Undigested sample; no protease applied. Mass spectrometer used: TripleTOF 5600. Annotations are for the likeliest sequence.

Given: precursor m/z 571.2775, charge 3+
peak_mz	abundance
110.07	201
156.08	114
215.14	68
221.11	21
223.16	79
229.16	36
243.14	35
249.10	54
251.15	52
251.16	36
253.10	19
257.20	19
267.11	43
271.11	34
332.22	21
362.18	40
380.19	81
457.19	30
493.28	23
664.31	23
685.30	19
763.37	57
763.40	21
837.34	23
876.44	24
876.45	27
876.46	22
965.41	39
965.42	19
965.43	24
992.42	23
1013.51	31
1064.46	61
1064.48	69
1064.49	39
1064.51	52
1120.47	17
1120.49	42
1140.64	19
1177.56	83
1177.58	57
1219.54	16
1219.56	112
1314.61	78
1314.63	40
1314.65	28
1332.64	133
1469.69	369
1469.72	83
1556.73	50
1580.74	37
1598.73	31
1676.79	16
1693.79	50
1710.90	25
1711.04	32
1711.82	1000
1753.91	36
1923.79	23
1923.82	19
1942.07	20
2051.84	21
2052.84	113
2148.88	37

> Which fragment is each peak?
{"y1+": 156.08, "y2+": 271.11, "y3+": 457.19, "y7+": 992.42, "y8+": 1120.47, "y9+": 1219.56, "y10+": 1332.64, "y11+": 1469.69, "y12+": 1598.73, "b3+": 380.19, "b4+": 493.28, "b12+": 1556.73, "y2-H2O+": 253.10, "y10-H2O+": 1314.63, "y12-H2O+": 1580.74, "b3-H2O+": 362.18, "a2+": 215.14, "precursor+": 1711.82, "imm. H": 110.07}

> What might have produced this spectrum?
LEHLVQYRTDWDH
Probability correct: 99%

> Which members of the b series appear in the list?
b3, b4 and b12.

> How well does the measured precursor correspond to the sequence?
The calculated m/z is 571.2777, so the error is -0.4 ppm.